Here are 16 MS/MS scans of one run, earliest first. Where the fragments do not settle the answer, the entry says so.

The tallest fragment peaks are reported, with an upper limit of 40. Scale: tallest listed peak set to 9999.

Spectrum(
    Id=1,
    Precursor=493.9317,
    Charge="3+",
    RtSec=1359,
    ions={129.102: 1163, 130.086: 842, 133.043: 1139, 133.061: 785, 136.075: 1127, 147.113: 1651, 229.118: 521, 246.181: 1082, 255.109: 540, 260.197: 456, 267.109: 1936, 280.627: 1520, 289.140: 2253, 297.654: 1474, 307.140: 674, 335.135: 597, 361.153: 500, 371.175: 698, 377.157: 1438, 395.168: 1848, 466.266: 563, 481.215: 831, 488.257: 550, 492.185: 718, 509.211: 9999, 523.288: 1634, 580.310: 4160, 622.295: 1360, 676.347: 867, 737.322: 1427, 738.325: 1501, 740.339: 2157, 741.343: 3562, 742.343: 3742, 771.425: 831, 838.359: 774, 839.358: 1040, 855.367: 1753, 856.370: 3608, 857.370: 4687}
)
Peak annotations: y1 +K = 147.113, y2 +L = 260.197, y7 = 771.425, y13(2+) = 676.347, y1-18 = 129.102, y1-17 = 130.086, precursor-17(3+) = 488.257
Call: KSGAEVHPEGVELK, probability 90%
Modified residues: none; Formula: C64H106N18O22; Backbone bonds with an ion: 4 of 13; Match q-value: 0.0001; From protein: Prolactin regulatory element-binding protein (Preb, G3GXS8); Position in protein: 127-140; Neutral mass: 1478.773 Da; Order not fixed by the main ion series: S2-H7, P8-E12
Likely also present: HEQNIDC[Carbamidomethyl]GGGYVK (3+), giving y2 = 246.181, b2 = 267.109, b3 = 395.168, y4 = 466.266, b4 = 509.211, y5 = 523.288, y6 = 580.310, b5 = 622.295, b6 = 737.322, y7 = 740.339, y8 = 855.367

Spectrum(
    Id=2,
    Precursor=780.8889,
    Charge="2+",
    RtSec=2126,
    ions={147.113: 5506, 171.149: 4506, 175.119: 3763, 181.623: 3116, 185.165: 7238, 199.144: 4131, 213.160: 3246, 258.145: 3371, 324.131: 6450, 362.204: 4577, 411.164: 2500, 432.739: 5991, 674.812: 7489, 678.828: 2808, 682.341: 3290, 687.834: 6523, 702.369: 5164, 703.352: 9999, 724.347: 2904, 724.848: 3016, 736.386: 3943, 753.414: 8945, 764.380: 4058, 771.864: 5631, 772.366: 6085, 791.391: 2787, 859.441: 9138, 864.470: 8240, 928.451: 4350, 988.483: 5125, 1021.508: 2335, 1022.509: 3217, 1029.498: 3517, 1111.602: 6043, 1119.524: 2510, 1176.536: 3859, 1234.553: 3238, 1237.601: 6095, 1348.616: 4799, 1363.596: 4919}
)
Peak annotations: y1 +K = 147.113, y3 +SQ = 362.204, y7 = 791.391, y8 +H = 928.451, y9 +T = 1029.498, y12 +GDF = 1348.616, y12(2+) = 674.812, y13(2+) +V = 724.347, b2 +LV = 213.160, y2-17 = 258.145, a2 = 185.165, y13(2+) iso1 = 724.848
Call: LVGDFTHDQSVSQK, probability 99%
Modified residues: none; Formula: C67H105N19O24; Backbone bonds with an ion: 7 of 13; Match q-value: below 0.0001; Neutral mass: 1559.763 Da; Order not fixed by the main ion series: G3-F5, D8-V11, S12-Q13

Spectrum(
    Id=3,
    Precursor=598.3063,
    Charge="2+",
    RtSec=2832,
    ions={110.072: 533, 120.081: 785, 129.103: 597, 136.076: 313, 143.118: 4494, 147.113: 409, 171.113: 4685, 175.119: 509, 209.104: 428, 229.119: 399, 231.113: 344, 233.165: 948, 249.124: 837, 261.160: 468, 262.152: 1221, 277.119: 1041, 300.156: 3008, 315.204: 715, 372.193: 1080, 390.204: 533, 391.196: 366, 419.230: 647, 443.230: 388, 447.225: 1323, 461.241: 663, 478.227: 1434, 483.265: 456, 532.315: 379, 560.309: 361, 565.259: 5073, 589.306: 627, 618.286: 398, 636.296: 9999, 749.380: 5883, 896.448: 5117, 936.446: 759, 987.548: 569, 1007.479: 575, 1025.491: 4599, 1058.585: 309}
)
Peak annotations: y1 +R = 175.119, y2 +S = 262.152, y3 +E = 391.196, y4 +S = 478.227, y5 +S = 565.259, y6 +A = 636.296, y7 +L = 749.380, y8 +F = 896.448, y9 +E = 1025.491, b2 +AV = 171.113, b3 +E = 300.156, b4 +F = 447.225, b5 +L = 560.309, y6-18 = 618.286, y9-18 = 1007.479, a2 = 143.118, a4 = 419.230, a5 = 532.315, internal VE = 229.119, internal FL-28 = 233.165, internal EF-28 = 249.124, internal FL = 261.160, internal EF = 277.119, internal EFL-18 = 372.193, internal EFL = 390.204, internal EFLA = 461.241, immonium F = 120.081
Call: AVEFLASSESR, probability 90%
Modified residues: none; Formula: C51H82N14O19; Backbone bonds with an ion: 9 of 10; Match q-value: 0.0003; Neutral mass: 1194.598 Da; Order not fixed by the main ion series: A1-V2

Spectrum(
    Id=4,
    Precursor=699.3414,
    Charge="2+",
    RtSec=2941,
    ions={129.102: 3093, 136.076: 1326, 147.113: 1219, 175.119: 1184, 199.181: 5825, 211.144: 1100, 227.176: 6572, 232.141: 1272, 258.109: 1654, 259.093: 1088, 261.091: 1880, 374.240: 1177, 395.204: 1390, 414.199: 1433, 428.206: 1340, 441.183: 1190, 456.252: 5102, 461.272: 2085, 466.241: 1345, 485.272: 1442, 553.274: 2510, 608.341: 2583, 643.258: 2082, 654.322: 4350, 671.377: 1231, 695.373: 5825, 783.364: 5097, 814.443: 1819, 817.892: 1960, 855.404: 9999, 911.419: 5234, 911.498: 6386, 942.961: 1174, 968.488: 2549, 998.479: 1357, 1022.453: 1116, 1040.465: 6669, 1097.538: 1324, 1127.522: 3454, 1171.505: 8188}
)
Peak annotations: y1 +R = 175.119, y2 +G = 232.141, y3 +Y = 395.204, y4 +A = 466.241, y5 +S = 553.274, y6 +T = 654.322, y7 +E = 783.364, y8 +Q = 911.419, y9 +E = 1040.465, y10 +M = 1171.505, b2 +LL = 227.176, y9-18 = 1022.453, a2 = 199.181, internal EQ = 258.109, internal ME = 261.091, immonium Y = 136.076
Call: LLMEQETSAYGR, probability 99%
Modified residues: none; Formula: C59H96N16O21S; Backbone bonds with an ion: 10 of 11; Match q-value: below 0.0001; Neutral mass: 1396.668 Da; Order not fixed by the main ion series: none

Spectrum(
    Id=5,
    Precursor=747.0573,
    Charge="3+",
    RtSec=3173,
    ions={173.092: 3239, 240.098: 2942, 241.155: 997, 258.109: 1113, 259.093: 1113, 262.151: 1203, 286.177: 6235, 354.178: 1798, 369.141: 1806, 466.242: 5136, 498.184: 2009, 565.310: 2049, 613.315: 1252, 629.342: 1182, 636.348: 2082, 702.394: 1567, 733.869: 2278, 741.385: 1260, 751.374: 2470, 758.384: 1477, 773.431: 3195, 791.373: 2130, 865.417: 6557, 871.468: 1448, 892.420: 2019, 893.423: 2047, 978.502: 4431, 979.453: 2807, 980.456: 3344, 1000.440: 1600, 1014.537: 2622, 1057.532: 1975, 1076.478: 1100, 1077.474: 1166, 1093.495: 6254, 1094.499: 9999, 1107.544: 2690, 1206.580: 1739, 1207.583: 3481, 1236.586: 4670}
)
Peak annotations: y3 +PHT = 354.178, y5 +FK = 629.342, y6 +E = 758.384, y7 +L = 871.468, y9 +GE = 1057.532, y11(2+) +PA = 613.315, y14(2+) +PSG = 733.869, b6 = 702.394, b7 +A = 773.431, b10 +PSG = 1014.537, b15(2+) = 741.385
Call: KFQQGIAPSGPAGELEFKPHT, probability 90%
Modified residues: none; Formula: C102H155N27O30; Backbone bonds with an ion: 8 of 20; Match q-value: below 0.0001; From protein: Nucleobindin 2 (A0A8C2LRY5); Position in protein: 400-420; Neutral mass: 2238.150 Da; Order not fixed by the main ion series: K1-I6, P8-G10, P11-A12, G13-E14, F17-K18, P19-T21
Likely also present: EQEELNDAVGFSR (2+), giving b2 = 258.109, y2 = 262.151, y4 = 466.242, y5 = 565.310, y6 = 636.348, y7 = 751.374, y8 = 865.417, y9 = 978.502, y10 = 1107.544, y11 = 1236.586

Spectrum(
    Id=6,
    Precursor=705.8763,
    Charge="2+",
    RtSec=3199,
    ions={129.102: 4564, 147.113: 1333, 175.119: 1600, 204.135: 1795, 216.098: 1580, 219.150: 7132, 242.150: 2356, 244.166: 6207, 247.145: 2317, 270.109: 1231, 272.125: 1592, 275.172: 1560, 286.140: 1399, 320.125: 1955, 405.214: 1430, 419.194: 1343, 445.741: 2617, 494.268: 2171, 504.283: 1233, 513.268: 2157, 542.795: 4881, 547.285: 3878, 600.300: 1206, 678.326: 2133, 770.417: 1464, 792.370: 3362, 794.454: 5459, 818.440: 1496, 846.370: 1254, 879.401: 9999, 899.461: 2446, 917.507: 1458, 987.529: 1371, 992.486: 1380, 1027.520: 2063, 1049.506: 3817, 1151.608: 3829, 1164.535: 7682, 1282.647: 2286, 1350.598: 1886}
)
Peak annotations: y1 +R = 175.119, y7 = 818.440, y8 +V = 917.507, y10 +SF = 1151.608, y11 +M = 1282.647
Call: KMSFVNDLTVTR, probability 90%
Modified residues: none; Formula: C61H103N17O19S; Backbone bonds with an ion: 5 of 11; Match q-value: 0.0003; From protein: Adipocyte plasma membrane-associated protein (Apmap, G3H6Z8); Position in protein: 195-206; Neutral mass: 1409.738 Da; Order not fixed by the main ion series: S3-F4, N6-T11
Likely also present: VFDGLSNMGSQAGK (2+), giving y1 = 147.113, y2 = 204.135, b2 = 247.145, y3 = 275.172, b4 = 419.194, y6 = 547.285, y7 = 678.326, y8 = 792.370, y9 = 879.401, y10 = 992.486, y11 = 1049.506, y12 = 1164.535

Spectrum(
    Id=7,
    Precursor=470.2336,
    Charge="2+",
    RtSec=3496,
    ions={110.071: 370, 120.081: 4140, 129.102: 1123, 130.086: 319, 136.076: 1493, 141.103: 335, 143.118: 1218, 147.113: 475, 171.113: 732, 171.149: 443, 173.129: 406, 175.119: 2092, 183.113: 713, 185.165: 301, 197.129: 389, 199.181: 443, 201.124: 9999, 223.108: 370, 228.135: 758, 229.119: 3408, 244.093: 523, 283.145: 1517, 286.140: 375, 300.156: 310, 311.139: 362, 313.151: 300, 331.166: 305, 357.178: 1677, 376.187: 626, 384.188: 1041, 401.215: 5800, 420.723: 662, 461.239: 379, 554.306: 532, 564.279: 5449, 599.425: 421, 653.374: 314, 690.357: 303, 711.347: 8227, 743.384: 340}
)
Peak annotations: y1 +R = 175.119, y3 +PE = 401.215, y4 +Y = 564.279, y5 +F = 711.347, b2 +DL = 229.119, b3 +F = 376.187, y3-17 = 384.188, a2 = 201.124, internal FY-28 = 283.145, internal FY = 311.139, immonium F = 120.081, immonium Y = 136.076
Call: DLFYPER, probability 95%
Modified residues: none; Formula: C44H62N10O13; Backbone bonds with an ion: 4 of 6; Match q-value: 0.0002; Neutral mass: 938.453 Da; Order not fixed by the main ion series: D1-L2, P5-E6

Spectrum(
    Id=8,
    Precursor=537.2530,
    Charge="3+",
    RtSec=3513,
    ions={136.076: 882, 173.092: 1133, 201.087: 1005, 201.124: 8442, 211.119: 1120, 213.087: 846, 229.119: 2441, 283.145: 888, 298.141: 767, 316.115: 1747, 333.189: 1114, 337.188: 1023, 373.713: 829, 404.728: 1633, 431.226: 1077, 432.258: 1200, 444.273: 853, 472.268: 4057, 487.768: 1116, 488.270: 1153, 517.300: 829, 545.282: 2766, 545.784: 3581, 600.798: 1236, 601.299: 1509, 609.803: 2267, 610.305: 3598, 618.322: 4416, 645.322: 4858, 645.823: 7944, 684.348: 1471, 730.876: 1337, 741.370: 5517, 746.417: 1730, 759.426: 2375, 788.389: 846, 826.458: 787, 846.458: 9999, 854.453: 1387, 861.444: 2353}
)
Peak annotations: a2 = 283.145, immonium Y = 136.076
Call: YFTWEEVAQHSGR, probability 60%
Neutral mass: 1608.737 Da
Likely also present: ARPFPDGLAEDIDKGEVSAR (4+), giving y3 = 333.189, y4 = 432.258, b4 = 472.268, y6 = 618.322, b6 = 684.348, b7 = 741.370, y7 = 746.417, b8 = 854.453, y8 = 861.444

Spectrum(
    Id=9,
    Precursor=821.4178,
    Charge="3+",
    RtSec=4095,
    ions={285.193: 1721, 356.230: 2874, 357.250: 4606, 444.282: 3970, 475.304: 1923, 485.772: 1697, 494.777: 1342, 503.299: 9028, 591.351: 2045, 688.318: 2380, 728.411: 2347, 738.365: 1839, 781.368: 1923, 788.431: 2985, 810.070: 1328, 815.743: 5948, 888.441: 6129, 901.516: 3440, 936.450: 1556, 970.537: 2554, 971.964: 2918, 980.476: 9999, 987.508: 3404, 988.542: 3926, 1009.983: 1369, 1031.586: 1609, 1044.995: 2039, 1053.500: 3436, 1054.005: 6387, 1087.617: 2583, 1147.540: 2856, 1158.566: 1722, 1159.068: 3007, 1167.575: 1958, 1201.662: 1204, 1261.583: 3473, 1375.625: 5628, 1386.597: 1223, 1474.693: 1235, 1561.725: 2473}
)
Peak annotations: y3 +PLK = 357.250, y4 +S = 444.282, y5 +F = 591.351, y6 +H = 728.411, y7 +C[Carbamidomethyl] = 888.441, y8 +V = 987.508, y9 +C[Carbamidomethyl] = 1147.540, y10 +N = 1261.583, y11 +N = 1375.625, y11(2+) = 688.318, y12 +V = 1474.693, y13 +S = 1561.725, y13(2+) = 781.368, y17(2+) = 980.476, y18(2+) +F = 1054.005, y21(2+) +GVA = 1167.575, b3 +KGV = 285.193, b4 +A = 356.230, b5 +F = 503.299, b8 +PTS = 788.431, b9 +I = 901.516, b10 +S = 988.542, b10(2+) = 494.777, b11 +V = 1087.617, b12 +N = 1201.662, b14(2+) +NC[Carbamidomethyl] = 738.365, b17(2+) +VC[Carbamidomethyl]H = 936.450, b18(2+) +F = 1009.983, b19(2+) +S = 1053.500, b21(2+) +PL = 1158.566, y17-17(2+) = 971.964, y21-17(2+) = 1159.068, b10-18 = 970.537, b10-18(2+) = 485.772, b19-17(2+) = 1044.995, a5 = 475.304, precursor-17(3+) = 815.743
Call: KGVAFPTSISVNNC[Carbamidomethyl]VC[Carbamidomethyl]HFSPLK, probability 99%
Modified residues: carbamidomethylation on C14 and carbamidomethylation on C16; Formula: C109H172N30O31S2; Backbone bonds with an ion: 17 of 21; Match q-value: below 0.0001; From protein: Proliferation-associated protein 2G4 (Pa2g4, G3HRK0); Position in protein: 72-93; Neutral mass: 2461.232 Da; Order not fixed by the main ion series: G2-V3, P6-S8, P20-L21

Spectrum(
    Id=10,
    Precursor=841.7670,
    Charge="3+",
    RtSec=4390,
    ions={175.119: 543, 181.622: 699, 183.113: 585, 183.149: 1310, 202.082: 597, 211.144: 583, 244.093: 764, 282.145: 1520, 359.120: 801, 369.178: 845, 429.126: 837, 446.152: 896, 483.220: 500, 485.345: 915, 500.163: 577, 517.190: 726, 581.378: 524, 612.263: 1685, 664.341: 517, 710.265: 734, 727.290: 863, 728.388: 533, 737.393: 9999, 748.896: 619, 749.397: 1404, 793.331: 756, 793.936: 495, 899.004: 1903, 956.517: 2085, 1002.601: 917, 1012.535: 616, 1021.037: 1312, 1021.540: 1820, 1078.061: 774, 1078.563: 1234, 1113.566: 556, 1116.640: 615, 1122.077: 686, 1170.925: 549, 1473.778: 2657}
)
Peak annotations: y4 = 485.345, y8 = 1002.601, y9 +N = 1116.640, y12 +PME = 1473.778, y12(2+) = 737.393, y13(2+) +I = 793.936, y15(2+) +LP = 899.004, y16(2+) +D = 956.517, y17(2+) +E = 1021.037, y18(2+) +N = 1078.061, b3 +[Gln->pyro-Glu]-QVA = 282.145, b4 +S = 369.178, b5 +N = 483.220, b6 +E = 612.263, b7 +D = 727.290, y12-18(2+) = 728.388, y17-17(2+) = 1012.535, b7-17 = 710.265, a2 = 183.113, internal LP-28 = 183.149, internal SN = 202.082, internal LP = 211.144, internal NE = 244.093, internal NED = 359.120, internal SNED = 446.152, y17(2+) iso1 = 1021.540, y18(2+) iso1 = 1078.563
Call: [Gln->pyro-Glu]-QVASNEDLPIPMENPYKEPLKK, probability 90%
Modified residues: cyclisation to pyroglutamate on the N-terminus; Formula: C113H179N27O36S; Backbone bonds with an ion: 10 of 21; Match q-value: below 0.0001; From protein: Small ribosomal subunit protein bS18m (Mrps18c, A0A061INU4); Position in protein: 42-63; Neutral mass: 2522.279 Da; Order not fixed by the main ion series: Q1-A3, L8-P9, P11-E13, P15-E18, P19-K22

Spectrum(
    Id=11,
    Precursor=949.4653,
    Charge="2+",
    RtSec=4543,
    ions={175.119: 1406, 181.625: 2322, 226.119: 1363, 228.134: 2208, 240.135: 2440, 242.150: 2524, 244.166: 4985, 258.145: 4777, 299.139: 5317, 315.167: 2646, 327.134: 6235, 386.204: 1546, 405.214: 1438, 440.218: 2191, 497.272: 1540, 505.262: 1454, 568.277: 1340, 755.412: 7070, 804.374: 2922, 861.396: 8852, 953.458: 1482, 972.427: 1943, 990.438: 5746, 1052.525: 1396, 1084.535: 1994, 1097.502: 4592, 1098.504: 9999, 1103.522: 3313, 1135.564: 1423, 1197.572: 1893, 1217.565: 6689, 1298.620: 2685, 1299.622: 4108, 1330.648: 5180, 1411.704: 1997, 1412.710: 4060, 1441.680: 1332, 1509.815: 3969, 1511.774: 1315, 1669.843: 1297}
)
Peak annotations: y4 = 505.262, y7 +PSD = 804.374, y8 +G = 861.396, y9 +E = 990.438, y10 +L = 1103.522, y11 +N = 1217.565, y12 +L = 1330.648, b2 +YY = 327.134, b3 +L = 440.218, b4 +Q = 568.277, y9-18 = 972.427, y13-17 = 1441.680, a2 = 299.139, internal LN = 228.134, internal LQ = 242.150, internal YLQ = 405.214
Call: YYLQLNLEGPSDQETK, probability 99%
Modified residues: none; Formula: C84H128N20O30; Backbone bonds with an ion: 9 of 15; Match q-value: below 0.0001; From protein: Equilibrative nucleoside transporter 1 isoform X7 (LOC100754792, A0A9J7EWK3); Position in protein: 234-249; Neutral mass: 1896.916 Da; Order not fixed by the main ion series: P10-D12, Q13-K16

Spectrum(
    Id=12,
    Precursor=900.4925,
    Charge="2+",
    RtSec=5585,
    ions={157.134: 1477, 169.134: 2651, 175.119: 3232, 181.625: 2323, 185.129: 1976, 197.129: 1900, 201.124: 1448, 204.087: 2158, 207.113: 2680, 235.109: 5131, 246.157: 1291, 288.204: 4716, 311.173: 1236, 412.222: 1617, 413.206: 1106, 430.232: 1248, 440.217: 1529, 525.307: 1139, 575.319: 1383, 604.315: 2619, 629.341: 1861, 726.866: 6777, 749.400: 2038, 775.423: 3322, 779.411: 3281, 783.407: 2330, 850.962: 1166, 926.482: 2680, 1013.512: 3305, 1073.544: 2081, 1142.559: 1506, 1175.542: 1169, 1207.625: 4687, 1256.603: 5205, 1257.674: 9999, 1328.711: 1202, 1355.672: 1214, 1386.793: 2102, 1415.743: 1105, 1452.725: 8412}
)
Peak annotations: y6 = 775.423, y11 = 1257.674, y11(2+) = 629.341, y12 +A = 1328.711, y13 +S = 1415.743, b2 +AL = 185.129, b6-18 = 525.307, a2 = 157.134
Call: ALLSSAPSGQLPLMTWK, probability 90%
Modified residues: none; Formula: C82H134N20O23S; Backbone bonds with an ion: 5 of 16; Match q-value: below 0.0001; From protein: Speckle targeted PIP5K1A-regulated poly(A) polymerase (Tut1, G3I070); Position in protein: 700-716; Neutral mass: 1798.970 Da; Order not fixed by the main ion series: A1-L2, L3-S4, P7-L11, P12-K17
Likely also present: AYLPVNESFGFTADLR (2+), giving y1 = 175.119, b2 = 235.109, y2 = 288.204, y5 = 575.319, y7 = 779.411, y8 = 926.482, y9 = 1013.512, y10 = 1142.559, y11 = 1256.603, y12 = 1355.672, y13 = 1452.725

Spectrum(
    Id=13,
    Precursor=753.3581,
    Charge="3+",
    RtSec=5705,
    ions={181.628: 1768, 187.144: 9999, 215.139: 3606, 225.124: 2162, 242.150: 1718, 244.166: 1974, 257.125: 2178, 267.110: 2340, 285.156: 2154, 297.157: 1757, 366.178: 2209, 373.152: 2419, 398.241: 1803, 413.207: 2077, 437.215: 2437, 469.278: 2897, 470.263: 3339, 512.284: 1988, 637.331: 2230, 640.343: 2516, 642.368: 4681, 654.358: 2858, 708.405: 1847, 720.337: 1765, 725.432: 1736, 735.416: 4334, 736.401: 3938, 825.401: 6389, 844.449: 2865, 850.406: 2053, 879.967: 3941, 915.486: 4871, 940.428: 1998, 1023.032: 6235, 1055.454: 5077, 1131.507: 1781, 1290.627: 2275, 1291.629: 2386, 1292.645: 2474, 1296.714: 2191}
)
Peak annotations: y2 +PK = 244.166, y4 +PE = 470.263, y7 +PEE = 825.401, y7(2+) = 413.207, y8 +D = 940.428, y9 +D = 1055.454, b3 +AWD = 373.152, b6 +IAY = 720.337
Call: AWDIAYLQEIDDPEEPEPK, probability 90%
Modified residues: none; Formula: C102H148N22O36; Backbone bonds with an ion: 7 of 18; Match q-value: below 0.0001; Neutral mass: 2257.052 Da; Order not fixed by the main ion series: A1-D3, I4-Y6, L7-I10, P13-E15, P16-E17, P18-K19

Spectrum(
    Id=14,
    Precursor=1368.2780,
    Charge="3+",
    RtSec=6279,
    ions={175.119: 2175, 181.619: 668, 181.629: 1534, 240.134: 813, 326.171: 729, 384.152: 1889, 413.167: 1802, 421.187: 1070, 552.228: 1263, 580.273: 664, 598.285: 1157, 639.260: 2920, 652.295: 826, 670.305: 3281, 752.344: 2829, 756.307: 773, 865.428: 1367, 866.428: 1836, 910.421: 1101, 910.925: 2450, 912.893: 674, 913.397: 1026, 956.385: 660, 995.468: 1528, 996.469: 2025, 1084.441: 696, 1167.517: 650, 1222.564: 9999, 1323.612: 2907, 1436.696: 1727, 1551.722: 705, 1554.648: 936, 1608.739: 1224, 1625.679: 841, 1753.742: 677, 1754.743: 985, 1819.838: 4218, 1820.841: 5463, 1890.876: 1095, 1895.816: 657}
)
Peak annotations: y1 +R = 175.119, y3 +MD = 421.187, y4 +M = 552.228, y5 +S = 639.260, y6 +L = 752.344, y7 +I = 865.428, y8 +M = 996.469, y10 +PE = 1222.564, y11 +T = 1323.612, y12 +L = 1436.696, y13 +D = 1551.722, y14 +G = 1608.739, y16 +PN = 1819.838, y16(2+) = 910.421, y17 +A = 1890.876, b6 = 670.305, b8 +PV = 866.428, b9 +E = 995.468, b11 +GD = 1167.517, b14 +EEE = 1554.648, b15 +A = 1625.679, b16 +Q = 1753.742, b17(2+) +A = 912.893, b18 +A = 1895.816, b2-18 = 240.134, b6-18 = 652.295, internal EPV = 326.171, internal PNGD = 384.152, internal EPDA = 413.167, internal PNGDLT = 598.285, b17(2+) iso1 = 913.397, b16 iso1 = 1754.743, y16 iso1 = 1820.841
Call: KEPDAEPVEGDEEEAQAATTDAPNGDLTPEMILSMMDR, probability 99%
Modified residues: none; Formula: C168H268N44O69S3; Backbone bonds with an ion: 23 of 37; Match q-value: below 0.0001; Neutral mass: 4101.812 Da; Order not fixed by the main ion series: K1-E6, P7-V8, G10-D11, T19-D21, P23-N24, P29-E30, M36-D37

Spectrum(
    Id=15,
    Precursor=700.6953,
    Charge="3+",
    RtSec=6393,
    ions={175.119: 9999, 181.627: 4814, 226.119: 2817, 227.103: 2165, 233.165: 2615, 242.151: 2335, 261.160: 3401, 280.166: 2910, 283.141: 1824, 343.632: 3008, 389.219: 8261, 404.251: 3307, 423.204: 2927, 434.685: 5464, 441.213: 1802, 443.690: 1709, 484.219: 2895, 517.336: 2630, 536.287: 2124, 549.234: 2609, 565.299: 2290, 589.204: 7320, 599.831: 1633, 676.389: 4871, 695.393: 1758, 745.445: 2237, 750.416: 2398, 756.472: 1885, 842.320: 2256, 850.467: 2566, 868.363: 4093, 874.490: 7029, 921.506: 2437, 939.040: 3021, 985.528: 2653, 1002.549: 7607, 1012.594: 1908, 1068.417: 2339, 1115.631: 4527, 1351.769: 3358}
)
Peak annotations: y4 = 404.251, y5 +I = 517.336, y7 +DI = 745.445, y8 +E = 874.490, y9 +Q = 1002.549, y10 +L = 1115.631, b5 = 589.204, y9-17 = 985.528, b8-18 = 868.363
Call: QC[Carbamidomethyl]NDAPISVLQEDIIGSLK, probability 90%
Modified residues: carbamidomethylation on C2; Formula: C89H150N24O32S; Backbone bonds with an ion: 7 of 18; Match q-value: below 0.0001; From protein: Nipped-B protein (Nipbl, A0A8C2N1I0); Position in protein: 572-590; Neutral mass: 2099.064 Da; Order not fixed by the main ion series: Q1-A5, P6-V9, D13-I14, G16-K19
Likely also present: FTDDTFDPELAATIGVDFK (3+), giving y5 = 565.299, b7 = 842.320, y8 = 850.467, y9 = 921.506, b9 = 1068.417

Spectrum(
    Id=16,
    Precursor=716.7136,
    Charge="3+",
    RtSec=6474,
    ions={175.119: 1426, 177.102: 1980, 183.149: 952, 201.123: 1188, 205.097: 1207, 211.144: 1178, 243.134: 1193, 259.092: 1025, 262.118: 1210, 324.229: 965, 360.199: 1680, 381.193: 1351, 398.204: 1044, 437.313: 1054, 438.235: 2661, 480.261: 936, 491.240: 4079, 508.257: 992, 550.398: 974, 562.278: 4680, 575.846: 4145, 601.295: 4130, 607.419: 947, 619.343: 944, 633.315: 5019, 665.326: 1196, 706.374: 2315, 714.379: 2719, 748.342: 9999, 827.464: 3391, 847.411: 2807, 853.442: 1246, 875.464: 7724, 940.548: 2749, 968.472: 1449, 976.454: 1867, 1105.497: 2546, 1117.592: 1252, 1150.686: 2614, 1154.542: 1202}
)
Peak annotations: y1 +R = 175.119, y5 = 665.326, y7 +PL = 875.464, y7(2+) = 438.235, y9 +EI = 1117.592, y6-17(2+) = 381.193, y12-18(2+) = 714.379, b5-18 = 398.204, internal IPL = 324.229
Call: GSATVISSQSIEIPLDDIFR, probability 60%
Neutral mass: 2147.119 Da
Likely also present: IEIESFFEGEDFSETLTR (3+), giving b2 = 243.134, y5 = 619.343, y6 = 706.374, y7 = 853.442, y8 = 968.472

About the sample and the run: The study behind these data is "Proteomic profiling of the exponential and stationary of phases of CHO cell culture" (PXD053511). Sample organism: Cricetulus griseus. Conditions of this sample: strain: CHO-K1GS (non-antibody producing); material: cell pellet; medium: CD FortiCHO with 4 mM L-glutamine; treatment: cycloheximide before harvest; dose: 100 µg/ml for 5 min; time: 96 h (exponential phase). Protease: trypsin. MS/MS on Orbitrap Eclipse, fragmentation by HCD.